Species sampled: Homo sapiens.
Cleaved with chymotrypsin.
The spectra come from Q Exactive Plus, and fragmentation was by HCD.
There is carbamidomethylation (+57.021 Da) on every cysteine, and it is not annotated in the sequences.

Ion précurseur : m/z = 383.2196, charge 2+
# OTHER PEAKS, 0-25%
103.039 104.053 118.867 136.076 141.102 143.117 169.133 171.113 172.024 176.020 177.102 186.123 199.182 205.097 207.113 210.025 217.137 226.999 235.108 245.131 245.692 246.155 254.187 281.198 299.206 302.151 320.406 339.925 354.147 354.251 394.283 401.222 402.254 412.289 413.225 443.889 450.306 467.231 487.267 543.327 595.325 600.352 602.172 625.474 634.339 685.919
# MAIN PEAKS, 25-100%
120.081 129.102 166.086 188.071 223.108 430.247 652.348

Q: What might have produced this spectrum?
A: LGKLMGF
How sure: 99%

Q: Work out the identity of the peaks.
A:
| m/z | ion |
|---|---|
| 166.086 | y1+ |
| 223.108 | y2+ |
| 354.147 | y3+ |
| 467.231 | y4+ |
| 595.325 | y5+ |
| 652.348 | y6+ |
| 171.113 | b2+ |
| 299.206 | b3+ |
| 412.289 | b4+ |
| 543.327 | b5+ |
| 600.352 | b6+ |
| 205.097 | y2-H2O+ |
| 281.198 | b3-H2O+ |
| 394.283 | b4-H2O+ |
| 143.117 | a2+ |
| 186.123 | int GK |
| 217.137 | int LM-CO |
| 245.131 | int LM |
| 302.151 | int LMG |
| 430.247 | int GKLM |
| 104.053 | imm(M) |
| 120.081 | imm(F) |

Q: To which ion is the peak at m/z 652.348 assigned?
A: At m/z 652.348: y6+, corresponding to the last 6 residues (GKLMGF), charge 1+.